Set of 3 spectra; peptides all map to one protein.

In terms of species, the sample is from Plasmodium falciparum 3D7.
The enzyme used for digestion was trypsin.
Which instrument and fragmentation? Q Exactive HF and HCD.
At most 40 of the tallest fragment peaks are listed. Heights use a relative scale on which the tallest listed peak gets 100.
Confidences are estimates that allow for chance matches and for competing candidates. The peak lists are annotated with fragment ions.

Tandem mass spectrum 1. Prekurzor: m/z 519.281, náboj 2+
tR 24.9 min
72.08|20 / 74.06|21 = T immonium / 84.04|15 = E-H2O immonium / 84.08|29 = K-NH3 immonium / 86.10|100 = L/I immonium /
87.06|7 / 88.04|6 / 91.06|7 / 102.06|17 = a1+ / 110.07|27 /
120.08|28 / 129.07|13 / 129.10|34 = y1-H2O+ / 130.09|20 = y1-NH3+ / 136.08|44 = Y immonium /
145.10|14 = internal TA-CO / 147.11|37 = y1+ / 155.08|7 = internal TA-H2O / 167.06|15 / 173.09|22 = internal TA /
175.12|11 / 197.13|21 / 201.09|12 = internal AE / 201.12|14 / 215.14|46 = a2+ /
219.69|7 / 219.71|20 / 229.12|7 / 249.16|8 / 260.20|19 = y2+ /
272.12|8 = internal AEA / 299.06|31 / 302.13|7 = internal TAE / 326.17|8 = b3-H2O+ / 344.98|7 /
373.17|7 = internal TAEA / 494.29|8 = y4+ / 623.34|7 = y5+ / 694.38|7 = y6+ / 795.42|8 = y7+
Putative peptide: EITAEAYLK [0.99]

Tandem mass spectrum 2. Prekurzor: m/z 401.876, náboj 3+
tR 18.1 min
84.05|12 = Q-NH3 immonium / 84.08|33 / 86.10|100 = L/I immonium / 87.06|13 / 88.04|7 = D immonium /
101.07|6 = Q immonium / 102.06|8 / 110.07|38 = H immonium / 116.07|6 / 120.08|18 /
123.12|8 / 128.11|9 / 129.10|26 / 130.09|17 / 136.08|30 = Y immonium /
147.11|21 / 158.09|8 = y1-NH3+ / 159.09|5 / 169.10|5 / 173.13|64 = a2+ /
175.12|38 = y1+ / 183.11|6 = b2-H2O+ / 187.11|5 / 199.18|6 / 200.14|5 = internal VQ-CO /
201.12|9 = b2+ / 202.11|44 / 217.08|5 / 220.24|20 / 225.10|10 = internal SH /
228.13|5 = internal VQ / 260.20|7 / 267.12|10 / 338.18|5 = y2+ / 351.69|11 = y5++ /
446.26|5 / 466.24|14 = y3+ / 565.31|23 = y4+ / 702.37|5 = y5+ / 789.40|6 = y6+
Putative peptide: SIVDSHVQYR [0.99]

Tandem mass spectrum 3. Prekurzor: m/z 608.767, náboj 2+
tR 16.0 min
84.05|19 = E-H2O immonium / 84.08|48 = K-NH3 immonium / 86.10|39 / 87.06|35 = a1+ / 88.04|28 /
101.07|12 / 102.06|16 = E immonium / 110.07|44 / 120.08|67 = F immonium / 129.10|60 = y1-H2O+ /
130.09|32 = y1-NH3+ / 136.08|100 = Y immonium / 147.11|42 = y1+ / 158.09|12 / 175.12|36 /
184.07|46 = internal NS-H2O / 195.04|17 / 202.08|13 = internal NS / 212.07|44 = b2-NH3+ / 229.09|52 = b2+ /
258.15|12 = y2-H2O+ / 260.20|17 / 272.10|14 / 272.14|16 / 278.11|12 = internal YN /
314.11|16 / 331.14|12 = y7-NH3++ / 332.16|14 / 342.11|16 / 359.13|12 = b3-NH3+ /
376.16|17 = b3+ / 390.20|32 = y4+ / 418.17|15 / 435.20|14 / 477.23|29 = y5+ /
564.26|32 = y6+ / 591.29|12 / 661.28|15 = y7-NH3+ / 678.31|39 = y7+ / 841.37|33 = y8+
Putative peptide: NNFYNSSGGEK [0.99]

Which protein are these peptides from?
Pre-mRNA-processing-splicing factor 8, putative (PF3D7_0405400, Q8I1X5).